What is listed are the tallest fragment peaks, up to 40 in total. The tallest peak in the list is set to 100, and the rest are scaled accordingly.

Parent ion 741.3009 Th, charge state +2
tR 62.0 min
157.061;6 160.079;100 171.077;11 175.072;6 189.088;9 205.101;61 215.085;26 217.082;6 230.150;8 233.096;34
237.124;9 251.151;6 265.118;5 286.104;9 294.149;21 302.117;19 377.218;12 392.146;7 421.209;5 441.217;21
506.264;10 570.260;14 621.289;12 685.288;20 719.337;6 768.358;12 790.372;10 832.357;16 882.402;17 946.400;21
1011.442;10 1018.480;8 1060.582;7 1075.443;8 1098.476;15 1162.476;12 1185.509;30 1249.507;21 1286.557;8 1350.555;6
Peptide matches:
1. MTSSENFDEFM(ox)K (prob. 0.99)
Formula: C62H92N14O24S2 | Precursor error: +1.5 ppm | Intensity explained: 74% | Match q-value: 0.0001 | Protein's organism: Bombyx mori
Ions assigned:
157.061;6[SS-H2O internal] 160.079;100[?] 171.077;11[TS-H2O internal] 175.072;6[SS internal] 189.088;9[TS internal] 205.101;61[a2] 215.085;26[b2-H2O] 217.082;6[SE internal] 230.150;8[y2-CH4SO] 233.096;34[b2]
237.124;9[?] 251.151;6[?] 265.118;5[?] 286.104;9[?] 294.149;21[y2] 302.117;19[b3-H2O] 377.218;12[y3-CH4SO] 392.146;7[FDE internal] 421.209;5[?] 441.217;21[y3]
506.264;10[y4-CH4SO] 570.260;14[y4] 621.289;12[y5-CH4SO] 685.288;20[y5] 719.337;6[?] 768.358;12[y6-CH4SO] 790.372;10[?] 832.357;16[y6] 882.402;17[y7-CH4SO] 946.400;21[y7]
1011.442;10[y8-CH4SO] 1018.480;8[?] 1060.582;7[?] 1075.443;8[y8] 1098.476;15[y9-CH4SO] 1162.476;12[y9] 1185.509;30[y10-CH4SO] 1249.507;21[y10] 1286.557;8[y11-CH4SO] 1350.555;6[y11]

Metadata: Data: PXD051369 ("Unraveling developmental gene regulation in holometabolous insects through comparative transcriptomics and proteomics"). Source organism: Bombyx mori. The sample: material: whole animal; time: egg, freshly laid (white); stage: egg. Protein digestion was performed with trypsin. These are HCD spectra acquired on Orbitrap Exploris 480.